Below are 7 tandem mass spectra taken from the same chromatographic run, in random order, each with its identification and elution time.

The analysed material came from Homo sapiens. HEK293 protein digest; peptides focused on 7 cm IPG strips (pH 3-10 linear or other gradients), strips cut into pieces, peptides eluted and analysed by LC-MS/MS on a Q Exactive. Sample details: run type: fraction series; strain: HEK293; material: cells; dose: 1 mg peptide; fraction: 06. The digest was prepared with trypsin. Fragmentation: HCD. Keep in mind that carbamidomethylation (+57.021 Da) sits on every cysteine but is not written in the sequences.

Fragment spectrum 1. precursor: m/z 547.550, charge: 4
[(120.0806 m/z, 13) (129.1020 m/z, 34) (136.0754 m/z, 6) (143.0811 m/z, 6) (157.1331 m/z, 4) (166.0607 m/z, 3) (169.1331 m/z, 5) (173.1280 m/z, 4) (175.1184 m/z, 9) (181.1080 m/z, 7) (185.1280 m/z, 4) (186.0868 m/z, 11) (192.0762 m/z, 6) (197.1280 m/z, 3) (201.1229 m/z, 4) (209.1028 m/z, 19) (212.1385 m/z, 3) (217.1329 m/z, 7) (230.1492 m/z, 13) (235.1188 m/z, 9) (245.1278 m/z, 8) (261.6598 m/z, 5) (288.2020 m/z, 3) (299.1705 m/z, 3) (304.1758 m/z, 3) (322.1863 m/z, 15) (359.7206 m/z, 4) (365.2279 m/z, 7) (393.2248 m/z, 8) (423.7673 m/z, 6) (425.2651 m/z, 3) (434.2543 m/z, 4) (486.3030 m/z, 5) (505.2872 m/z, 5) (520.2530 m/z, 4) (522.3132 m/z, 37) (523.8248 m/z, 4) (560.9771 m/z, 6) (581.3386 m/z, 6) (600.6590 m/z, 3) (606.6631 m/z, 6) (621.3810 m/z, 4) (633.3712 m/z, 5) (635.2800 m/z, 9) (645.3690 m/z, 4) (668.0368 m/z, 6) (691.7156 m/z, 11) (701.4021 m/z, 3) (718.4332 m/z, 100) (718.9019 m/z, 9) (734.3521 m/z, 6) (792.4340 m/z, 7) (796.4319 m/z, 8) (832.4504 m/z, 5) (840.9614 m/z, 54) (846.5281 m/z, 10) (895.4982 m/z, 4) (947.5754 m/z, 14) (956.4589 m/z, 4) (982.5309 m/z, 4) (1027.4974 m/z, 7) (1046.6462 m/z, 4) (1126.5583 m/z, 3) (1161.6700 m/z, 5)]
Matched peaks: y(1) 175.1184, y(2) 288.2020, y(3) 425.2651, y(4) 522.3132, y(4) 2+ 261.6598, y(5) 621.3810, y(6) 718.4332, y(6) 2+ 359.7206, y(7) 846.5281, y(7) 2+ 423.7673, y(8) 947.5754, y(9) 1046.6462, y(9) 2+ 523.8248, y(10) 1161.6700, y(10) 2+ 581.3386, y(11) 2+ 645.3690, y(12) 2+ 718.9019, y(13) 2+ 792.4340, y(14) 2+ 840.9614, y(14) 3+ 560.9771, y(15) 3+ 606.6631, y(17) 3+ 668.0368, y(18) 3+ 691.7156, b(2) 186.0868, b(3) 299.1705, y(4)-NH3 505.2872, y(6)-NH3 701.4021, y(14)-NH3 2+ 832.4504, b(5)-H2O 2+ 245.1278, int AL-CO 157.1331, int PV-CO 169.1331, int AH-CO 181.1080, int AL 185.1280, int PV 197.1280, int AH 209.1028, int TK-H2O 212.1385, int TK 230.1492, int HP 235.1188, int LAH 322.1863, int ALAH 393.2248, int PFFQ 520.2530, int PFFQD 635.2800, int PFFQDV 734.3521, Imm-F 120.0806
Top candidate: (carb)-AALAHPFFQDVTKPVPHLR
Estimated confidence: 0.99
Likely co-fragmented peptide: ISVYFPTLR, charge 2, m/z 548.31; its peaks: b(2) 201.1229, y(4) 486.3030, y(5) 633.3712, y(6) 796.4319, y(7) 895.4982, y(8) 982.5309
Eluted at 75.1 min

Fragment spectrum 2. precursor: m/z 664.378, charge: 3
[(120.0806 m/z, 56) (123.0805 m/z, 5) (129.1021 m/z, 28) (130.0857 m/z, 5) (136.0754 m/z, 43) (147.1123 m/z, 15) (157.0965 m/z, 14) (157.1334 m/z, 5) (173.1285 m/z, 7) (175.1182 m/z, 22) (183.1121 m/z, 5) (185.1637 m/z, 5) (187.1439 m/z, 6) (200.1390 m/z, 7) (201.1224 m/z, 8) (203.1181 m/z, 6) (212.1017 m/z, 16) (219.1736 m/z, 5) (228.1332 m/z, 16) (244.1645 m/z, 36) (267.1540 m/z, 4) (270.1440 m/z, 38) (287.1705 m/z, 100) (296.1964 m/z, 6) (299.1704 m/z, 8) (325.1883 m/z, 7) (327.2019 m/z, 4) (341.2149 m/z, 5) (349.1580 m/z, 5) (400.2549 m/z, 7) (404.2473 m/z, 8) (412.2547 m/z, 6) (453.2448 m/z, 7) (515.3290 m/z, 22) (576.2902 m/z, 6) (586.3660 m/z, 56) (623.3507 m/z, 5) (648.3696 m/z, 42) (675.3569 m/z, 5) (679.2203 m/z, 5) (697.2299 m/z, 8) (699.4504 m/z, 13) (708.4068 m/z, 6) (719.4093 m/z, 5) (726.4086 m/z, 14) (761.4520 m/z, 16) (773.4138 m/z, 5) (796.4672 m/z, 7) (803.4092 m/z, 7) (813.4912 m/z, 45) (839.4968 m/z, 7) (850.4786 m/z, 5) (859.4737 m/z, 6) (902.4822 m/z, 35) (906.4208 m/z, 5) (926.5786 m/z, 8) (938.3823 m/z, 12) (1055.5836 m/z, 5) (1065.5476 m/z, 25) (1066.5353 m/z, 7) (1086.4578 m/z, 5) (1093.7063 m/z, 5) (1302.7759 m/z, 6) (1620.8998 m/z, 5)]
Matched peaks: y(1) 175.1182, y(4) 515.3290, y(5) 586.3660, y(6) 699.4504, y(7) 813.4912, y(8) 926.5786, b(1) 157.0965, b(2) 228.1332, b(3) 325.1883, b(5) 576.2902, b(7) 803.4092, b(8) 902.4822, b(9) 1065.5476, y(7)-NH3 796.4672, a(1) 129.1021, a(2) 200.1390, int NLA 299.1704, int LNV 327.2019, int INL 341.2149, int INLA 412.2547, int PNHLNV 675.3569, Imm-Y 136.0754
Top candidate: (carb)-IAPNHLNVYINLANLIR
Estimated confidence: 0.99
Eluted at 156.5 min

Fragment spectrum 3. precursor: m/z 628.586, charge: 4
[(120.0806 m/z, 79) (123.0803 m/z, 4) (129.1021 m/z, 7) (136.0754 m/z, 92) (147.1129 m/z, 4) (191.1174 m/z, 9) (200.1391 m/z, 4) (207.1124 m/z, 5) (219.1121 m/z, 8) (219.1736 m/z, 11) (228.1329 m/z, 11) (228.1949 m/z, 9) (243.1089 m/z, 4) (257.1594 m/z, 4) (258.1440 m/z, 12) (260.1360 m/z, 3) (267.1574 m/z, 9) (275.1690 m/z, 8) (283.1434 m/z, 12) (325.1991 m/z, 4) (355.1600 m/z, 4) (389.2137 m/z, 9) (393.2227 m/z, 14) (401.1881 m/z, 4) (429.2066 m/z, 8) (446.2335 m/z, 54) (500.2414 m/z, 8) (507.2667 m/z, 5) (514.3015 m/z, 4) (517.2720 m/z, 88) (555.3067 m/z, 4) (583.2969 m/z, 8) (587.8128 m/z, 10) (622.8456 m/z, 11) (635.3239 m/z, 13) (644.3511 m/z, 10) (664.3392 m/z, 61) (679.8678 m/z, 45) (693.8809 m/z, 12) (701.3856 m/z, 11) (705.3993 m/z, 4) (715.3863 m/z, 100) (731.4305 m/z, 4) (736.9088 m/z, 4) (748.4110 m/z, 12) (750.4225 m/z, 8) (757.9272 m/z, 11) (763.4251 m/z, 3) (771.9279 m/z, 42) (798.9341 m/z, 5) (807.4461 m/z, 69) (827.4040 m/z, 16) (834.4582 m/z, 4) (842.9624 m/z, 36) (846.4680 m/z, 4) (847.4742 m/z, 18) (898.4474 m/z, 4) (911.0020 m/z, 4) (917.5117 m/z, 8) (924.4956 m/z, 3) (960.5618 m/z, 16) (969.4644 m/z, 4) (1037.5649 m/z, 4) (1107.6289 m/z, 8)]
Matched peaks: y(1) 147.1129, y(2) 275.1690, y(3) 389.2137, y(4) 446.2335, y(5) 517.2720, y(6) 664.3392, y(7) 827.4040, y(8) 898.4474, b(3) 393.2227, b(4) 507.2667, b(5) 635.3239, b(6) 748.4110, b(7) 847.4742, b(8) 960.5618, b(9) 1107.6289, b(10) 2+ 622.8456, b(11) 2+ 679.8678, b(12) 2+ 715.3863, b(13) 2+ 771.9279, b(14) 2+ 807.4461, b(15) 2+ 842.9624, b(16) 2+ 924.4956, y(1)-H2O 129.1021, y(2)-H2O 257.1594, y(2)-NH3 258.1440, y(4)-NH3 429.2066, y(5)-NH3 500.2414, b(14)-NH3 2+ 798.9341, b(15)-NH3 2+ 834.4582, int FA-CO 191.1174, int FA 219.1121, int NQ 243.1089, Imm-F 120.0806, Imm-Y 136.0754
Top candidate: (carb)-VLHNQLVLFHNAIAAYFAGNQK
Estimated confidence: 0.99
Eluted at 170.9 min

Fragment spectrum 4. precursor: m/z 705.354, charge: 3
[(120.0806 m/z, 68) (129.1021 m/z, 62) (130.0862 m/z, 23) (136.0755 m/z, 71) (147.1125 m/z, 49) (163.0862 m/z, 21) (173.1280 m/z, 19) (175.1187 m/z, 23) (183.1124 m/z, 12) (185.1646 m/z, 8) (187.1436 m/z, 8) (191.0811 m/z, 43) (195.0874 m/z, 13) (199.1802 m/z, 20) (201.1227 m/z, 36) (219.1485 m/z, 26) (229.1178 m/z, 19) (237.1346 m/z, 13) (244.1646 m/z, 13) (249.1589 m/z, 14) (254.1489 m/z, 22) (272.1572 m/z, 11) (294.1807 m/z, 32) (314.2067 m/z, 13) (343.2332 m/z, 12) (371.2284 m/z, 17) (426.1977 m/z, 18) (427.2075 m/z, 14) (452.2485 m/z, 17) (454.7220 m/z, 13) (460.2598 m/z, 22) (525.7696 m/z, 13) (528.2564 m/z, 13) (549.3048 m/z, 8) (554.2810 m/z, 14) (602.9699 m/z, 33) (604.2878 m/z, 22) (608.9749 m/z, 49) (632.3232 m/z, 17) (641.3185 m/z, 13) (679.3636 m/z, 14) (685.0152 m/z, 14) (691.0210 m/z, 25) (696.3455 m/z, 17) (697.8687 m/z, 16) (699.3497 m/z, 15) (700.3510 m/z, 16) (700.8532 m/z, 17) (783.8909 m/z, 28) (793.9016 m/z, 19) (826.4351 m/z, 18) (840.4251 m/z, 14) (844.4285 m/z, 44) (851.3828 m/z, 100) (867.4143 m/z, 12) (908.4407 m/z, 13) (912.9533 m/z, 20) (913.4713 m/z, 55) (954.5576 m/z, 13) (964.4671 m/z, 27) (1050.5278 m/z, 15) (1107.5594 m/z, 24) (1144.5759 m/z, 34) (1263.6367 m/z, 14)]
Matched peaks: y(1) 147.1125, y(2) 294.1807, y(3) 2+ 183.1124, y(4) 452.2485, y(7) 826.4351, y(8) 913.4713, y(9) 1050.5278, y(9) 2+ 525.7696, y(10) 1107.5594, y(10) 2+ 554.2810, y(12) 1263.6367, y(12) 2+ 632.3232, y(13) 2+ 700.8532, y(15) 2+ 793.9016, y(16) 2+ 844.4285, y(17) 2+ 912.9533, y(17) 3+ 608.9749, b(1) 191.0811, b(3) 427.2075, b(4) 528.2564, b(8) 908.4407, b(8) 2+ 454.7220, y(1)-H2O 129.1021, y(1)-NH3 130.0862, b(6)-H2O 696.3455, a(1) 163.0862, precursor-H2O 3+ 699.3497, int HG 195.0874, int VH 237.1346, Imm-F 120.0806
Top candidate: (carb)-FVHTSVHGVGHSFVQSAFK
Estimated confidence: 0.99
Eluted at 56.1 min

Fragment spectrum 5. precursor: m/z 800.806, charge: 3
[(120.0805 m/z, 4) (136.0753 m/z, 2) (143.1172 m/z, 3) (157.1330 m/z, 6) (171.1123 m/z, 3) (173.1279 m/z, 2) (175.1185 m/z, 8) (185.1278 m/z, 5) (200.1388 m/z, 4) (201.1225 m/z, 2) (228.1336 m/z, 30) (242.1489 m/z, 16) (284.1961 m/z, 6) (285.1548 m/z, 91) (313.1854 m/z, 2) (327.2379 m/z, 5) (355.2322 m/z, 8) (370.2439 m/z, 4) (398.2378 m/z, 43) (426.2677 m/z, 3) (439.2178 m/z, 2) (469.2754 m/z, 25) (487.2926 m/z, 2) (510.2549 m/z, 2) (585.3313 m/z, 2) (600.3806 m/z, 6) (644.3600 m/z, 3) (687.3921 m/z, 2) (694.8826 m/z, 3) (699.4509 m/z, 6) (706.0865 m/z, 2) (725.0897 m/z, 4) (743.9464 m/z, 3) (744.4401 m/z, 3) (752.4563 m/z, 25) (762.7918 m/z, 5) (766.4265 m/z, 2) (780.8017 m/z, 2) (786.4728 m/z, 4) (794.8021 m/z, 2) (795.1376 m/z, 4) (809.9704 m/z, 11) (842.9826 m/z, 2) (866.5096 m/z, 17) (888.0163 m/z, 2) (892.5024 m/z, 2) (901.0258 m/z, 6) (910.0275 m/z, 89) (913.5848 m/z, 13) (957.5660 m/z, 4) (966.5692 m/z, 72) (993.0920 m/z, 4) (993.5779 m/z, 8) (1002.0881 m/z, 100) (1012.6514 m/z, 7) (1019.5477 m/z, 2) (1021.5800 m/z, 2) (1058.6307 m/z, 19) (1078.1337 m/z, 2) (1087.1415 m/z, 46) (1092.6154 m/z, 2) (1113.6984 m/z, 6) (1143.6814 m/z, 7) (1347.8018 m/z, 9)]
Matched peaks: y(1) 175.1185, y(4) 487.2926, y(5) 600.3806, y(6) 699.4509, y(8) 913.5848, y(9) 1012.6514, y(10) 1113.6984, y(12) 1347.8018, y(13) 2+ 752.4563, y(14) 2+ 809.9704, y(15) 2+ 866.5096, y(16) 2+ 910.0275, y(17) 2+ 966.5692, y(18) 2+ 1002.0881, y(19) 2+ 1058.6307, y(19) 3+ 706.0865, y(20) 2+ 1087.1415, y(21) 2+ 1143.6814, y(21) 3+ 762.7918, b(2) 228.1336, b(3) 285.1548, b(4) 398.2378, b(5) 469.2754, b(12) 2+ 644.3600, b(13) 2+ 694.8826, b(17) 2+ 901.0258, b(18) 2+ 957.5660, b(19) 2+ 1021.5800, y(13)-NH3 2+ 743.9464, y(18)-H2O 2+ 993.0920, y(18)-NH3 2+ 993.5779, y(20)-H2O 2+ 1078.1337, b(17)-NH3 2+ 892.5024, a(2) 200.1388, a(4) 370.2439, precursor-H2O 3+ 794.8021, int LG-CO 143.1172, int LA-CO 157.1330, int LG 171.1123, int IS-CO 173.1279, int LA 185.1278, int IS 201.1225, int IQ 242.1489, int LGL 284.1961, int IQA 313.1854, int LGLA 355.2322, int IQAI 426.2677, precursor-H2O 3+ isotope 795.1376
Top candidate: (carb)-ALGLAISLDRPHTVLTVIQAIR
Estimated confidence: 0.99
Eluted at 157.6 min

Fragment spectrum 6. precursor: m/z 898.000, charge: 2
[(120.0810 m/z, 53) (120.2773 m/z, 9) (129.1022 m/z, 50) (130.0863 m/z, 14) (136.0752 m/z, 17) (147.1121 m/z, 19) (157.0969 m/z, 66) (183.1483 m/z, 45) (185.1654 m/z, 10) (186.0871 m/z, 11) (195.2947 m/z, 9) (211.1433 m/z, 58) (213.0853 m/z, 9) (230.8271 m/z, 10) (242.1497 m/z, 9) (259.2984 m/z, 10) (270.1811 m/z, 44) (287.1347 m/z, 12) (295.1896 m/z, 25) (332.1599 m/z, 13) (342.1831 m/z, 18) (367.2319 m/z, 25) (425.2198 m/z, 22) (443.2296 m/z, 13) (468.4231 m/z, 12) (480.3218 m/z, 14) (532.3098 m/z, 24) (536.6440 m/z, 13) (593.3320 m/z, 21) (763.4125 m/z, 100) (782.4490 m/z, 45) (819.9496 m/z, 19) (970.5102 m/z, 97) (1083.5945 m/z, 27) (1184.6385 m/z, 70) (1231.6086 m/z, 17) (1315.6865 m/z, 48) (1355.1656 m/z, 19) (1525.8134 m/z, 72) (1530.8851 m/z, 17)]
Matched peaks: y(1) 147.1121, y(5) 532.3098, y(7) 782.4490, y(9) 970.5102, y(10) 1083.5945, y(11) 1184.6385, y(12) 1315.6865, y(14) 1525.8134, y(14) 2+ 763.4125, y(15) 2+ 819.9496, b(1) 157.0969, b(2) 270.1811, b(3) 367.2319, b(4) 480.3218, y(1)-NH3 130.0863, a(1) 129.1022, int LP-CO 183.1483, int LP 211.1433, int SQA 287.1347, int PLM 342.1831, int PLMT 443.2296
Top candidate: (carb)-ILPLMTIGMHLSQAVK
Estimated confidence: 0.99
Eluted at 189.5 min

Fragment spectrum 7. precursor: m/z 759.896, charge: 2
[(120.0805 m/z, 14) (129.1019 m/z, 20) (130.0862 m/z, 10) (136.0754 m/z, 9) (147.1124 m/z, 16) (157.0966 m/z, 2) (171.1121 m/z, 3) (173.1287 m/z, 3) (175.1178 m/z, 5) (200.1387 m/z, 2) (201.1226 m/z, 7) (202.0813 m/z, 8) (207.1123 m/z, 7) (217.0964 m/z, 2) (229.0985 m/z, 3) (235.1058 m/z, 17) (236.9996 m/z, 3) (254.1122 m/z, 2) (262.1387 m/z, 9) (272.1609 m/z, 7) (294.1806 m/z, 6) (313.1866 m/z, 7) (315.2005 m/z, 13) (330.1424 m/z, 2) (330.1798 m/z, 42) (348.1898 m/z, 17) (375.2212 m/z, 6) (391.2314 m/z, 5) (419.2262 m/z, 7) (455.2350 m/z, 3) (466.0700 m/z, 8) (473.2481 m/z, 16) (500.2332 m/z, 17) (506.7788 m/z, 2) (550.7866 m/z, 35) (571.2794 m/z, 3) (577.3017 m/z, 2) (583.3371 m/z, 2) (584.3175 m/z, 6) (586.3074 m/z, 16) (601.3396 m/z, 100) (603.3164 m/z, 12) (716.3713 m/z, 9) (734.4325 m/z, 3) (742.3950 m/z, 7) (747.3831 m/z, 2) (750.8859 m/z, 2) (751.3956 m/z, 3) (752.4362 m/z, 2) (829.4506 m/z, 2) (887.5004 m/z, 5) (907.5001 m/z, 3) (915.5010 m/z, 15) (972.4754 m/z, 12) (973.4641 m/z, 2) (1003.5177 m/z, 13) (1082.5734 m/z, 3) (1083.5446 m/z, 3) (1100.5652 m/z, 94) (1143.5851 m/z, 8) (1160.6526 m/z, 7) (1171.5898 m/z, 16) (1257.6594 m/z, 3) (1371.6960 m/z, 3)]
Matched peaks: y(1) 147.1124, y(5) 601.3396, y(6) 716.3713, y(7) 829.4506, y(9) 1003.5177, y(10) 1100.5652, y(10) 2+ 550.7866, y(11) 1171.5898, y(11) 2+ 586.3074, y(13) 1371.6960, b(2) 235.1058, b(3) 348.1898, b(4) 419.2262, b(6) 603.3164, y(1)-H2O 129.1019, y(1)-NH3 130.0862, y(5)-H2O 583.3371, y(5)-NH3 584.3175, y(10)-H2O 1082.5734, y(10)-NH3 1083.5446, y(11)-H2O 2+ 577.3017, b(2)-H2O 217.0964, b(3)-H2O 330.1798, a(2) 207.1123, a(4) 391.2314, precursor-H2O 2+ 750.8859, precursor-NH3 2+ 751.3956, int SI-CO 173.1287, int SI 201.1226, int SN 202.0813, int SIA 272.1609, int PSNR 455.2350, int PSSLD 500.2332, Imm-F 120.0805
Top candidate: FSIAPSSLDPSNRK
Estimated confidence: 0.99
Eluted at 33.7 min